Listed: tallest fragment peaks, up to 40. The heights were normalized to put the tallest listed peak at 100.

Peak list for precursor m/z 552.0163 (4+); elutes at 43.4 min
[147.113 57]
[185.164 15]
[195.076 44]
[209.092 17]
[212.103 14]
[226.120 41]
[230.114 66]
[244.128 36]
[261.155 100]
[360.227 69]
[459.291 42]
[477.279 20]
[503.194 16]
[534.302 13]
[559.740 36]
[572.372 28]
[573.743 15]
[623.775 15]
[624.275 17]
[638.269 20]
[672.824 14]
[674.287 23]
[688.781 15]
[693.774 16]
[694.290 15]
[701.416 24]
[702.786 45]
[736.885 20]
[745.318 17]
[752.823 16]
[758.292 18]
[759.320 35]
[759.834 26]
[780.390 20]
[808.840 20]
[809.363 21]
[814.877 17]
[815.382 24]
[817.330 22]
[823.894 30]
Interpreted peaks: 147.113 [y1 +K] | 261.155 [y2 +N] | 360.227 [y3 +V] | 459.291 [y4 +V] | 572.372 [y5 +L] | 701.416 [y6 +E] | 736.885 [y12^2] | 780.390 [y13^2 +S] | 823.894 [y14^2 +S] | 230.114 [b2 +TQ] | 244.128 [y2-NH3] | 815.382 [y14-NH3^2] | 212.103 [b2-H2O]
Interpretation: TQGGSQSSYVLQTEELVVNK with a potassium ion in place of a proton (+37.956 Da); the site is not settled 0.90
Protein: Semenogelin-2 (SEMG2, Q02383)
Position in protein: 186-205
Protein's organism: Homo sapiens
Precursor neutral mass: 2204.036 Da

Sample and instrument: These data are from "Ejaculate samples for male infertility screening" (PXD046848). The sample material stems from Homo sapiens. Conditions of this sample: material: whole ejaculate; clinical group: healthy normozoospermic fertile. The peptides come from proteins digested with trypsin. Data were collected on Q Exactive HF.